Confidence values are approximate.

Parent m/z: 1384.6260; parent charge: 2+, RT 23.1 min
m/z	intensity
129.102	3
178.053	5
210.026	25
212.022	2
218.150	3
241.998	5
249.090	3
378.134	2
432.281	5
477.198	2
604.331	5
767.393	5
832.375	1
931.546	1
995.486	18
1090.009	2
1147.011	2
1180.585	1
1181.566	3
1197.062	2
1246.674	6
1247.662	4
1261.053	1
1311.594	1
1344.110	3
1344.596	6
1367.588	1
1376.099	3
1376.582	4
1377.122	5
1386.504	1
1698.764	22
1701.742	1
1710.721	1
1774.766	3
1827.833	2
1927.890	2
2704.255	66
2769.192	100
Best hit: M[+15.9949]TEVNSYTKPYEEGQPMYGDTIAK (very strong)
Elemental formula: C120H182N28O43S2 | Calculated monoisotopic mass: 2767.2357 Da | Cleavage: one end was not made by the enzyme | Stretches of unproven order: M1-T2, N5-Y7, T8-K9, P10-Q15, P16-M17, G19-D20, T21-I22, A23-K24
Fragment annotation:
129.102	3	y(1)-H2O
178.053	5	?
210.026	25	?
212.022	2	?
218.150	3	y(2)
241.998	5	?
249.090	3	b(2)
378.134	2	b(3)
432.281	5	y(4)
477.198	2	b(4)
604.331	5	y(6)
767.393	5	y(7)
832.375	1	?
931.546	1	?
995.486	18	y(9)
1090.009	2	?
1147.011	2	?
1180.585	1	?
1181.566	3	?
1197.062	2	?
1246.674	6	?
1247.662	4	?
1261.053	1	?
1311.594	1	?
1344.110	3	?
1344.596	6	?
1367.588	1	?
1376.099	3	precursor-NH3 2+
1376.582	4	?
1377.122	5	?
1386.504	1	?
1698.764	22	y(15)
1701.742	1	?
1710.721	1	?
1774.766	3	?
1827.833	2	?
1927.890	2	y(17)
2704.255	66	?
2769.192	100	?

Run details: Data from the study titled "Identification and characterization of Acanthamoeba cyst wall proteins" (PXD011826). The sample was taken from Acanthamoeba castellanii str. Neff. Proteomic identification of cyst wall proteins of Acanthamoeba castellanii from purified mature cyst walls. Biological replicates were digested in solution or in gel with trypsin or chymotrypsin and analysed by LC-MS/MS to identify lectin families. Experimental condition: strain: Neff; material: purified mature cyst walls. Digestion protease: trypsin.